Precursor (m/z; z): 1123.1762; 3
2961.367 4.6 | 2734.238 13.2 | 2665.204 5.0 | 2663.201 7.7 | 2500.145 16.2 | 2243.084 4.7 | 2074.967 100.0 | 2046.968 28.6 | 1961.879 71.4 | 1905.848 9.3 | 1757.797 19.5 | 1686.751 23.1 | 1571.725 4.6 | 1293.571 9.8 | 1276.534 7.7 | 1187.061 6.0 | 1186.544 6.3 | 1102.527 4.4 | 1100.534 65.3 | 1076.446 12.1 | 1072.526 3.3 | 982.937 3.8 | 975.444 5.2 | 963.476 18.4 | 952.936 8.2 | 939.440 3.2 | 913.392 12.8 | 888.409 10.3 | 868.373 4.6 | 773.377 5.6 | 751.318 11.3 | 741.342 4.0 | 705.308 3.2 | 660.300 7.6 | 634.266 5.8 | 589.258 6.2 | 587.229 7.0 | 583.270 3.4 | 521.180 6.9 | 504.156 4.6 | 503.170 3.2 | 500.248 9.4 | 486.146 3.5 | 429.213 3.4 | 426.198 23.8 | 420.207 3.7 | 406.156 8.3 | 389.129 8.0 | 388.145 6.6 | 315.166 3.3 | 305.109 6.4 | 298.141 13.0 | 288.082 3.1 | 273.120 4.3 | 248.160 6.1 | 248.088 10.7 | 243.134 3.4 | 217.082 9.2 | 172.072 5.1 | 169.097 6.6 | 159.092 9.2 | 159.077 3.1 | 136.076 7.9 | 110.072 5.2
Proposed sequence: RMQGYDVLHPMGWDAFGLPAEQYALDTGND (confidence 0.99)
PTMs: none
Chemical formula: C149H215N39O47S2
Error: -0.2 ppm
Matched intensity: 83%
Bonds covered: 18 of 29
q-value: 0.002
Taxon: Bacillus subtilis
Cleavage: one end was not made by the enzyme
Order not shown by the fragments: R1-D6, V7-L8, P10-W13, P19-A20, N29-D30
Peak annotations:
- imm H, 110.072
- imm Y, 136.076
- internal TG, 159.077
- imm W, 159.092
- internal PA, 169.097
- internal GN, 172.072
- internal DT, 217.082
- y_2, 248.088
- internal TGN, 273.120
- y_3-NH3, 288.082
- internal PAE, 298.141
- y_3, 305.109
- y_4-H2O, 388.145
- y_4-NH3, 389.129
- y_4, 406.156
- internal PAEQ, 426.198
- y_5-H2O, 503.170
- y_5-NH3, 504.156
- y_5, 521.180
- internal PMGWD, 587.229
- internal PAEQY, 589.258
- y_6, 634.266
- internal PAEQYA, 660.300
- y_7, 705.308
- b_6, 751.318
- y_8, 868.373
- b_16²⁺, 952.936
- b_8, 963.476
- b_9, 1100.534
- b_21²⁺, 1186.544
- y_12-NH3, 1276.534
- y_12, 1293.571
- b_13, 1571.725
- b_14, 1686.751
- b_15, 1757.797
- b_17, 1961.879
- a_18, 2046.968
- b_18, 2074.967
- b_20, 2243.084
- b_22, 2500.145
- b_23, 2663.201
- b_24, 2734.238

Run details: The sample analysed here came from Bacillus subtilis subsp. subtilis str. 168. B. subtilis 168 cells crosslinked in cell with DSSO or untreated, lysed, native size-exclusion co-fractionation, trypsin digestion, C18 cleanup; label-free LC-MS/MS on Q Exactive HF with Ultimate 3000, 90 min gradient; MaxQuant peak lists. Sample conditions: strain: 168. Digest: trypsin.